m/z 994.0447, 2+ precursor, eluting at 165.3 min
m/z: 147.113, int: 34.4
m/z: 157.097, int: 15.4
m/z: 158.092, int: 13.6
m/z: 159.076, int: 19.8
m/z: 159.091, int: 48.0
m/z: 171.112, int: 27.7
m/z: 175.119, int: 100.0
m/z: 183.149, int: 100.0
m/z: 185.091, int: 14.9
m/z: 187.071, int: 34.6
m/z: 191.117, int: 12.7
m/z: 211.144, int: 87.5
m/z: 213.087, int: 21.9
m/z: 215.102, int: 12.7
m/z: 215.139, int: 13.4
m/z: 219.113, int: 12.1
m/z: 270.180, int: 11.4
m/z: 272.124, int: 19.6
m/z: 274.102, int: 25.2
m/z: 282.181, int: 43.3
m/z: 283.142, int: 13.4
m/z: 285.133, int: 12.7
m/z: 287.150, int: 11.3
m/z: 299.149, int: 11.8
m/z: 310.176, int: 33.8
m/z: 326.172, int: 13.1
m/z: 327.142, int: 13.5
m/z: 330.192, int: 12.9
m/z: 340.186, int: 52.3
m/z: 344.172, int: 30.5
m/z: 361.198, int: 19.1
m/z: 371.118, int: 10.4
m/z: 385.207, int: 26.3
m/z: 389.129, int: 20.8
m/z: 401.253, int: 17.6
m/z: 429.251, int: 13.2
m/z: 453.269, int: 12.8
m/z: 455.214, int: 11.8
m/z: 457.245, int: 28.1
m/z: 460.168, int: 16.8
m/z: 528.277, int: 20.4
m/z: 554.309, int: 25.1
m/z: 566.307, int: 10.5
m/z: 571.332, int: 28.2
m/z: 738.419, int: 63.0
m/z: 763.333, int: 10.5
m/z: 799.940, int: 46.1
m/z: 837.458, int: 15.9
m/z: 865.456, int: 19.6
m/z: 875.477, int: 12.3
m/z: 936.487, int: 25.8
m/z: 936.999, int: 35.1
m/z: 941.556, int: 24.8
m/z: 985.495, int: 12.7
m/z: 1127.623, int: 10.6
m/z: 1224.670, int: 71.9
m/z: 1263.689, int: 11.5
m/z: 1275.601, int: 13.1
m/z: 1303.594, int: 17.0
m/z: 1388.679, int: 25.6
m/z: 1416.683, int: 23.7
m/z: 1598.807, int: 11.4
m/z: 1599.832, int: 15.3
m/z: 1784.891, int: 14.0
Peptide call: LGVDPLELQFHPIAFYK (confidence 99%)
Precursor error: +6.7 ppm
Explained intensity: 17%
Protein: Flagellar associated protein (CHLRE_03g171900v5, A0A2K3DX53)
Residues: 68-84
Taxon: Chlamydomonas reinhardtii
Precursor neutral mass: 1986.075 Da
Peaks accounted for:
mz,ion
147.113,y1
310.176,y2
457.245,y3
528.277,y4
738.419,y6
875.477,y7
1263.689,y10
171.112,b2
270.180,b3
385.207,b4

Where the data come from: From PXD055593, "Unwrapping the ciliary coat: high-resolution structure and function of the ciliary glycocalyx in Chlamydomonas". The sample analysed here came from Chlamydomonas reinhardtii. The study characterises the ciliary glycocalyx of Chlamydomonas reinhardtii, whose main component is the mucin-like glycoprotein FMG1B, using cryo-EM, cryo-ET and proteomics, and compares wild type with fmg1b and fmg1a-fmg1b mutants. The runs deposited here are in-source CID LC-MS/MS analyses of isolated cilia from the wild-type strain, used to identify N-glycosites of FMG1B. The sample: strain: M32; genotype: wild type; material: isolated cilia. Proteins were proteolysed with trypsin. MS2 spectra: HCD, acquired on Q Exactive HF.